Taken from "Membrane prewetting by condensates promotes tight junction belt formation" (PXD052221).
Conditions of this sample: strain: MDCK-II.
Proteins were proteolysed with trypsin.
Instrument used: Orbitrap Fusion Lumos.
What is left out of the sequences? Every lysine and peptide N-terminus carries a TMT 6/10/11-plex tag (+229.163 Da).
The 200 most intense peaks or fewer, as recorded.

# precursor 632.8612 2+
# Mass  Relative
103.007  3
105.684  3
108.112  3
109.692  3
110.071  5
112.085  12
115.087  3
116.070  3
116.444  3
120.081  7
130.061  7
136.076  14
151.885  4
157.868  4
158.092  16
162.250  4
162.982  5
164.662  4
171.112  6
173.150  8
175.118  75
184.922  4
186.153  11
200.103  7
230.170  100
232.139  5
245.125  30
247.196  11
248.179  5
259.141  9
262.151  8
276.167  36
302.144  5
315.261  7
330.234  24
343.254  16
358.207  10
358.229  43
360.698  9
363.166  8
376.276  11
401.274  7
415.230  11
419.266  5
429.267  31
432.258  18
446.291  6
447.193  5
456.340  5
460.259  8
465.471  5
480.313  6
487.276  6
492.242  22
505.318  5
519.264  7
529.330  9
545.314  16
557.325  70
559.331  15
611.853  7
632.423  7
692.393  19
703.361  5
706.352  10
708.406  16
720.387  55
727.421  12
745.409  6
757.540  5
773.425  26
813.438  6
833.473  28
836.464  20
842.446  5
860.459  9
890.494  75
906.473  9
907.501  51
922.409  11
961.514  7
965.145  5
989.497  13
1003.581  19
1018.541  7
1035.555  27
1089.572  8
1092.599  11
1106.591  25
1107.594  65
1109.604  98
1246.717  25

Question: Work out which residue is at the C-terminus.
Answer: It is arginine (R).

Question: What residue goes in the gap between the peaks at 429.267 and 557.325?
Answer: The spacing comes out at 128.058. That corresponds to glutamine (Q), residue mass 128.059.

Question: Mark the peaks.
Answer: 175.118 is y1 +R, 262.151 is y2 +S, 432.258 is y4 +GL, 708.406 is y6 +YL, 836.464 is y7 +Q, 907.501 is y8 +A, 358.229 is b1 +Q, 429.267 is b2 +A, 557.325 is b3 +Q, 720.387 is b4 +Y, 833.473 is b5 +L, 890.494 is b6 +G, 1003.581 is b7 +L, 158.092 is y1-NH3, 245.125 is y2-NH3, 358.207 is y3-NH3, 415.230 is y4-NH3, 703.361 is b4-NH3, 330.234 is a1, 401.274 is a2, 529.330 is a3, 692.393 is a4, 171.112 is internal-LG, 200.103 is internal-AQ, 363.166 is internal-AQY, 136.076 is immonium Y, 230.170 is cleaved tag

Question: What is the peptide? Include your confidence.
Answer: QAQYLGLSR, probability 0.99

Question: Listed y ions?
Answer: y1, y2, y4, y6, y7 and y8.